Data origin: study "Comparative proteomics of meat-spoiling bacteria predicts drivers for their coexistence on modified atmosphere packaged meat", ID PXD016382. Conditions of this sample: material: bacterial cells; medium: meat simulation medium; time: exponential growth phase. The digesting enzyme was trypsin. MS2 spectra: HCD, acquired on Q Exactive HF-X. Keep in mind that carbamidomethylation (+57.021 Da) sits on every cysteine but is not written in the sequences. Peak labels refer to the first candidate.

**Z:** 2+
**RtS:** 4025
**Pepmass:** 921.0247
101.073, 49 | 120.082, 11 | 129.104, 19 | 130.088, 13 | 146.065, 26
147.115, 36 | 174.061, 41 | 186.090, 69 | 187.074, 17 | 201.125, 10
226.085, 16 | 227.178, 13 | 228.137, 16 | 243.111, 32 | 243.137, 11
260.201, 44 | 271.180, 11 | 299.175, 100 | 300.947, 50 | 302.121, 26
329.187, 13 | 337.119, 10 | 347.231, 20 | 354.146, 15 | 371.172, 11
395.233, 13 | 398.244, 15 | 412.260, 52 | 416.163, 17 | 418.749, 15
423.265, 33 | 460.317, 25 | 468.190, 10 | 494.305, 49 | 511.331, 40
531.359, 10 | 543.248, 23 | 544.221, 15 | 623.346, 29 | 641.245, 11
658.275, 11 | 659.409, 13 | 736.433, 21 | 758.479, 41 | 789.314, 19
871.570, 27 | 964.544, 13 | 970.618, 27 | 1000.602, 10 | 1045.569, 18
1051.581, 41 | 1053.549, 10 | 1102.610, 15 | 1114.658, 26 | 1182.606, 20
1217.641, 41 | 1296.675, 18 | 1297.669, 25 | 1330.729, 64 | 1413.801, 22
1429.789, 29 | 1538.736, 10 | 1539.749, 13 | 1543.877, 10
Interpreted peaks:
147.12  y(1)
260.20  y(2)
460.32  y(4)
1102.61  y(10)
1217.64  y(11)
1330.73  y(12)
1429.79  y(13)
186.09  b(2)
299.18  b(3)
412.26  b(4)
511.33  b(5)
129.10  y(1)-H2O
130.09  y(1)-NH3
395.23  b(4)-NH3
494.31  b(5)-NH3
271.18  a(3)
Interpretation: ANILVIDDGEDILSIIK (0.90)
Mods: none; Theoretical neutral mass: 1840.0193 Da; Matched intensity: 39%; Bond coverage: 9 of 16; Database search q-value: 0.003; Neutral mass: 1840.035 Da; Residues the ladder does not order: A1-N2, D8-L13, S14-I15